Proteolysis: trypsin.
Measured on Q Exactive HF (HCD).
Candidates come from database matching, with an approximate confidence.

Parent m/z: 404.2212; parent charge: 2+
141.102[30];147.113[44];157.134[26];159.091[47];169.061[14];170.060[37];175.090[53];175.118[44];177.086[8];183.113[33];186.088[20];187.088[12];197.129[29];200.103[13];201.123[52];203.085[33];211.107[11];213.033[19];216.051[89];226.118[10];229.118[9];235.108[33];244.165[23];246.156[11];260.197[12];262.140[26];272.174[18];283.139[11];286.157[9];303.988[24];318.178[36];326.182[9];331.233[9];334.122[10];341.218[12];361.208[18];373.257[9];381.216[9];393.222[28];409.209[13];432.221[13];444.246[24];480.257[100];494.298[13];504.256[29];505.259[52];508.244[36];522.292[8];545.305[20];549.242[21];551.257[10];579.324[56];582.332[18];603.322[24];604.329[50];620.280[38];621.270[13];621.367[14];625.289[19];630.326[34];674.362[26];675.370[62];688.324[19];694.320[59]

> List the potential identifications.
EVVSFAR, very high, 98%

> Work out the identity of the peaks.
ion	m/z
y1	175.118
a2	201.123
b2-H2O	211.107
b2	229.118
y2	246.156
y3	393.222
y4	480.257
y5	579.324
Probable second peptide in the scan: MAVWGNK (2+), giving y1 147.113, b2 203.085, y3 318.178, y4 504.256, y5 603.322, y6 674.362